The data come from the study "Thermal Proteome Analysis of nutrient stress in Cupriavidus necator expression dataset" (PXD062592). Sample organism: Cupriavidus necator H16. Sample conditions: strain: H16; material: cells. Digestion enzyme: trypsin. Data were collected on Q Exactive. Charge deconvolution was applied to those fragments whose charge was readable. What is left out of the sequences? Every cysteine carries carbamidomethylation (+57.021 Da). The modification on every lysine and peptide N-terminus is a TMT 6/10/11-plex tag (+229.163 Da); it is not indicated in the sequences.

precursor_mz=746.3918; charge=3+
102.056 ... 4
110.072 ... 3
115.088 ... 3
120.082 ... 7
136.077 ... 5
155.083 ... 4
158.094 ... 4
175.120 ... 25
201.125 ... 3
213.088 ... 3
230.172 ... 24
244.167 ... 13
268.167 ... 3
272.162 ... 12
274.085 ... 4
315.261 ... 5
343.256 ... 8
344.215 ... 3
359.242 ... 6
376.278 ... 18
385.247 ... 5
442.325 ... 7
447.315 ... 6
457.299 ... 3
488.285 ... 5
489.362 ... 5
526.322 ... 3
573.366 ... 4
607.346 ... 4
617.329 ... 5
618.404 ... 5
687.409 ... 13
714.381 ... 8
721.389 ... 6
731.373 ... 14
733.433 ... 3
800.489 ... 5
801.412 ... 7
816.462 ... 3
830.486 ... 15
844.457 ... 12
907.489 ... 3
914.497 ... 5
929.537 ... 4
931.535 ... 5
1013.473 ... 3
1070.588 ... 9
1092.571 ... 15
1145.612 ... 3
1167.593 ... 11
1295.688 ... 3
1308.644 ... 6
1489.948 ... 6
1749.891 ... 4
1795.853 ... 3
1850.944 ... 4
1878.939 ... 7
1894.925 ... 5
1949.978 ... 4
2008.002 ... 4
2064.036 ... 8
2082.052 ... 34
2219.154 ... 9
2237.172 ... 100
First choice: LVMNIETDGVISPEEAIR, carrying a sodium ion in place of a proton (+21.982 Da) at an undetermined site
How sure: 0.90
Could also be: none
Protein: DNA-directed RNA polymerase subunit alpha (rpoA, Q0K645)
Position in protein: 197-214
Taxon: Cupriavidus necator
Matched peaks: y1 175.120; y3 359.242; y4 488.285; y5 617.329; y6 714.381; y7 801.412; y8 914.497; y10 1070.588; y12 1308.644; y16 1795.853; y17 1894.925; b1 343.256; b2 442.325; b3 573.366; b4 687.409; b5 800.489; b6 929.537; b8 1167.593; b14 1749.891; b15 1878.939; b16 1949.978; y1-NH3 158.094; a1 315.261; a15 1850.944; parent 2237.172; imm(E) 102.056; tag ion 230.172